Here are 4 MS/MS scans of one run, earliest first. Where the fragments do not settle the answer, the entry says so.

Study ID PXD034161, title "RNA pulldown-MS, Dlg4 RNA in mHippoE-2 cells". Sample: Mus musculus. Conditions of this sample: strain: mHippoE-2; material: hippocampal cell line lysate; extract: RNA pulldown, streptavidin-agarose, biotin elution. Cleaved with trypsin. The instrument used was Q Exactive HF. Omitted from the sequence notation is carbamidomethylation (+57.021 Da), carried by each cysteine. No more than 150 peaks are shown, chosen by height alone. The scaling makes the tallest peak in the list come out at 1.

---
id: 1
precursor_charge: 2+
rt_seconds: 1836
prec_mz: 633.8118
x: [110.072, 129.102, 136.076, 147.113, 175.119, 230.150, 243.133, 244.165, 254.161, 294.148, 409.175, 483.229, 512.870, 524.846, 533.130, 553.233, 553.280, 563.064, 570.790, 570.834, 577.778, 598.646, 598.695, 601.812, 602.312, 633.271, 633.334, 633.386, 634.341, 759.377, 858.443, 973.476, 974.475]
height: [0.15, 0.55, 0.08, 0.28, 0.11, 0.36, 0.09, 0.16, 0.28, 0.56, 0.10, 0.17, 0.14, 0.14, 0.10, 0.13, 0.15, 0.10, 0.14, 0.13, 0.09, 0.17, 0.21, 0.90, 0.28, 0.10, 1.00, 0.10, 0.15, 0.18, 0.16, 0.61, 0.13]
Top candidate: not identified

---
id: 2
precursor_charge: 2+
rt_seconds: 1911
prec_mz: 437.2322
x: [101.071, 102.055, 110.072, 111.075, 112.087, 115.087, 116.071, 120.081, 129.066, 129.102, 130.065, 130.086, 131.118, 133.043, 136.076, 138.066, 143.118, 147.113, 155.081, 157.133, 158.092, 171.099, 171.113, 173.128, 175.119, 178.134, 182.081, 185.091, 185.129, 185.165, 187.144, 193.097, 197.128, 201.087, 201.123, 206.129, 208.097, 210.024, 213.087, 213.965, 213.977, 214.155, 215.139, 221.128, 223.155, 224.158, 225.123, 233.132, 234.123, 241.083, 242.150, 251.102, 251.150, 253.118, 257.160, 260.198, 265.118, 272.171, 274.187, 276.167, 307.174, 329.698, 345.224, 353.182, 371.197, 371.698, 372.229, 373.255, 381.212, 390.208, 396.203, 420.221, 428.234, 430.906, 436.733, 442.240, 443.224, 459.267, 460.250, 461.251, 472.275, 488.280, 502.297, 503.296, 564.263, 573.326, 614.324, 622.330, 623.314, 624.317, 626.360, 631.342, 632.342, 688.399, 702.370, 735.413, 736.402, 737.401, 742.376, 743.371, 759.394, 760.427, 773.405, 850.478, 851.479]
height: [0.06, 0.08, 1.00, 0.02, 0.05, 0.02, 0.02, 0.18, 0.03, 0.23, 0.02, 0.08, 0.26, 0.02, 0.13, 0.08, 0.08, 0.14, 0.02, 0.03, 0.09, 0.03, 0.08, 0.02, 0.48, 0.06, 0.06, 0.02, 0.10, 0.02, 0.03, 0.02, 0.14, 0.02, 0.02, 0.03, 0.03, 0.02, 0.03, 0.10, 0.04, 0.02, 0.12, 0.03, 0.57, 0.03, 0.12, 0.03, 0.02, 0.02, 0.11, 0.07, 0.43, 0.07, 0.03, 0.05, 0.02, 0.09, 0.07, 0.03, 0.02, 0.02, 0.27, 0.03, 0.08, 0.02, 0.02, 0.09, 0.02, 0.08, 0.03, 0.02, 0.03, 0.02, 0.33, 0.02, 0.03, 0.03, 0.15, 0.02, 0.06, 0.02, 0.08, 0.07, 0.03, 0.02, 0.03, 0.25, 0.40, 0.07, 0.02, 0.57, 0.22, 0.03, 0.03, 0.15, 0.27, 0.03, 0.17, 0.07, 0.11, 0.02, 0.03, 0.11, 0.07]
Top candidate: unknown

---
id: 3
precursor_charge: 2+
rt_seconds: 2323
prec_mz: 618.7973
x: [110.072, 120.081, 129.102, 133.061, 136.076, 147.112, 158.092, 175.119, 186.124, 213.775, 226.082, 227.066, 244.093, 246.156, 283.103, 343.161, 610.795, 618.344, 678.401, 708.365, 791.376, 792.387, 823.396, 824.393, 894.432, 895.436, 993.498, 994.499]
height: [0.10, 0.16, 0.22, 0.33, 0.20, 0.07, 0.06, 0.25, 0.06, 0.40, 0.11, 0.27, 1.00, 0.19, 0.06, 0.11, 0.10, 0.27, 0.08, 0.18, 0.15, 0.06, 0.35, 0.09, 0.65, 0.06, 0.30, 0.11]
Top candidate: not identified

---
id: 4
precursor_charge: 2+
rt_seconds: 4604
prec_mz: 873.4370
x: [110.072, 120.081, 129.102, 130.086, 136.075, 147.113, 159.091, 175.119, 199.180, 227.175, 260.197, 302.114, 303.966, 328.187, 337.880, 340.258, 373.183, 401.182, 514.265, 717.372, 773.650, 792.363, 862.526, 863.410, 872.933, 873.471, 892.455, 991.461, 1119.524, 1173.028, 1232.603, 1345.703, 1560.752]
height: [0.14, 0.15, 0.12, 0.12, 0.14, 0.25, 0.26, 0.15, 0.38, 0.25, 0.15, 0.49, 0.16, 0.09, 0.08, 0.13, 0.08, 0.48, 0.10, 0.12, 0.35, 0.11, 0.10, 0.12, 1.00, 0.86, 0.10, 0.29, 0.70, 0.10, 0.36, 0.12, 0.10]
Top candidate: no confident match